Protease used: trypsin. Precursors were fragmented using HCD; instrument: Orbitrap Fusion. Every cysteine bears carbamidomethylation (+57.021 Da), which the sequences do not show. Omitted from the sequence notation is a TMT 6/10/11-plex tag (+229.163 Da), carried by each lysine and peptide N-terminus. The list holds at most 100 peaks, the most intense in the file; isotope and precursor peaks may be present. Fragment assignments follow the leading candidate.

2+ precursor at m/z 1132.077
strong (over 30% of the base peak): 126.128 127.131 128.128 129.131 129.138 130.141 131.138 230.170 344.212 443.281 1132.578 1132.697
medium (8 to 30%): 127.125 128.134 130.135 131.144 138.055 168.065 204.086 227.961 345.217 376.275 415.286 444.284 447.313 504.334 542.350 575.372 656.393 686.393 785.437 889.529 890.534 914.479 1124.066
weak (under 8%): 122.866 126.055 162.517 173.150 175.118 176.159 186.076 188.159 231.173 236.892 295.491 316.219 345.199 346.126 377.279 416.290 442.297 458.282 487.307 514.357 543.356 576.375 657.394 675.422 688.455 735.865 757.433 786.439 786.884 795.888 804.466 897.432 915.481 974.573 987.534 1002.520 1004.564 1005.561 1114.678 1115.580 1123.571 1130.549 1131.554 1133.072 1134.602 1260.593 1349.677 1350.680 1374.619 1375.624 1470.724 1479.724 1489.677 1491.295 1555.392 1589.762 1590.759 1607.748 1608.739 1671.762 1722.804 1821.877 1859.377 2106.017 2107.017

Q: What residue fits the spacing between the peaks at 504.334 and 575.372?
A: They sit 71.038 apart, and that matches alanine (A) (residue mass 71.037).

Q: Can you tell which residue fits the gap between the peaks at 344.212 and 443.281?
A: Between the peaks lies a gap of 99.069, matching valine (V), for which the residue mass is 99.068.

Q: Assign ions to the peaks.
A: reporter (131.138) | tag ion (230.170) | reporter (129.131) | reporter (126.128) | reporter (130.141) | b2 (443.281) | reporter (127.131) | reporter (128.128) | b1 (344.212) | reporter (129.138) | y1 (376.275) | reporter (131.144) | reporter (130.135) | reporter (128.134) | reporter (127.125) | y7 (889.529) | a2 (415.286) | b3 (542.350) | y2 (504.334) | y7 isotope (890.534) | b4 (656.393) | b5 (785.437) | y3 (575.372) | b6 (914.479) | b1 isotope (345.217) | b2 isotope (444.284) | prec-NH3++ isotope (1124.066) | b6 isotope (915.481) | a1 (316.219) | b10 (1374.619) | y4 (688.455) | y1 isotope (377.279) | b5 isotope (786.439) | b10 isotope (1375.624) | prec-NH3++ (1123.571) | y11 (1349.677) | y3 isotope (576.375) | y11 isotope (1350.680) | b14-NH3 (1671.762) | y13 (1607.748) | y13-H2O (1589.762) | y9-H2O (1115.580) | b3 isotope (543.356) | y8 isotope (1005.561) | y2-NH3 (487.307) | a3 (514.357) | y8-NH3 (987.534) | y8 (1004.564) | y13 isotope (1608.739) | b4 isotope (657.394) | a2 isotope (416.290) | int. EES (346.126) | tag ion isotope (231.173)

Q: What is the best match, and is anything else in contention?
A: NVVNEESEEDGGSLAQK - 0.99

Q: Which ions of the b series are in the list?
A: b1, b2, b3, b4, b5, b6 and b10.

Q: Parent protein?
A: Kinesin heavy chain (Khc, P17210), residues 835 to 851.

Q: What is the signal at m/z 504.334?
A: m/z 504.334 is y2: the last 2 residues (QK), charge 1+.

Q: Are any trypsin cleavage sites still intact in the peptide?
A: Missed sites: 0.